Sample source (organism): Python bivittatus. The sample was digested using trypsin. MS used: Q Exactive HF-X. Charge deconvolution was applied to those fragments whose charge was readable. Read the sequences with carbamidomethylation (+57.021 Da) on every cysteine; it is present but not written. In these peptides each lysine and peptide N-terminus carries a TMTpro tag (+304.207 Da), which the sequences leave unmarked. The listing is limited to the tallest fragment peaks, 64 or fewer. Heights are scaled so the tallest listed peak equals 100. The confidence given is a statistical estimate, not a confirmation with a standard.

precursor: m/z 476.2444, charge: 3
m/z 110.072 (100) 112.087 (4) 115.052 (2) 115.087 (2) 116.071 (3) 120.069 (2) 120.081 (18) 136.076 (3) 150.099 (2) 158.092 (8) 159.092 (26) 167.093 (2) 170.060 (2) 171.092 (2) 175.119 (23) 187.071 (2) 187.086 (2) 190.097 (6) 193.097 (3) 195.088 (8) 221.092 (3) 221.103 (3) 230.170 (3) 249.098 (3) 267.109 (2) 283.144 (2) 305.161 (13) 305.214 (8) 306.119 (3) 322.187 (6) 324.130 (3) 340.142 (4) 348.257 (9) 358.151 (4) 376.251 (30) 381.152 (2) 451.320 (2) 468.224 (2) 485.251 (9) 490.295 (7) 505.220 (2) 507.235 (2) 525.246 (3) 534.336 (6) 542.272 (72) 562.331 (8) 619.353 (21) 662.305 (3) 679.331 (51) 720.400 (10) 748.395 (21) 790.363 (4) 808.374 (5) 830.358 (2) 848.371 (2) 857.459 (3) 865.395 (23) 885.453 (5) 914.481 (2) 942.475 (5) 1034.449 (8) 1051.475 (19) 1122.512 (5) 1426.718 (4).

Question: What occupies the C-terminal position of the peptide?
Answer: Arginine (R).

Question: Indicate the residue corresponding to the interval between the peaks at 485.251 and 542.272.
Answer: The spacing of 57.021 matches glycine (G), whose residue mass is 57.021.

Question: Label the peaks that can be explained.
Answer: {"175.119": "y1+", "322.187": "y2+", "485.251": "y3+", "542.272": "y4+", "679.331": "y5+", "808.374": "y6+", "865.395": "y7+", "1051.475": "y8+", "376.251": "b1+", "562.331": "b2+", "619.353": "b3+", "748.395": "b4+", "885.453": "b5+", "942.475": "b6+", "158.092": "y1-NH3+", "305.161": "y2-NH3+", "468.224": "y3-NH3+", "525.246": "y4-NH3+", "662.305": "y5-NH3+", "790.363": "y6-H2O+", "848.371": "y7-NH3+", "1034.449": "y8-NH3+", "348.257": "a1+", "534.336": "a2+", "720.400": "a4+", "857.459": "a5+", "914.481": "a6+", "1426.718": "precursor+", "167.093": "int(HG-CO)", "187.071": "int(GE)", "193.097": "int(GY-CO)", "195.088": "int(HG)", "221.092": "int(GY)", "249.098": "int(EH-H2O)", "267.109": "int(EH)", "306.119": "int(GEH-H2O)", "324.130": "int(GEH)", "358.151": "int(HGY)", "381.152": "int(GEHG)", "505.220": "int(HGYF)", "110.072": "imm. H", "112.087": "imm. R-NH3", "120.081": "imm. F", "136.076": "imm. Y", "159.092": "imm. W", "305.214": "tag ion"}

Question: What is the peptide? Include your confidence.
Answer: AWGEHGYFR (very strong, 99%)

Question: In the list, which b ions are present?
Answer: b1, b2, b3, b4, b5 and b6.

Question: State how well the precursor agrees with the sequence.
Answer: Calculation gives m/z 476.2444, hence an error of 0.0 ppm.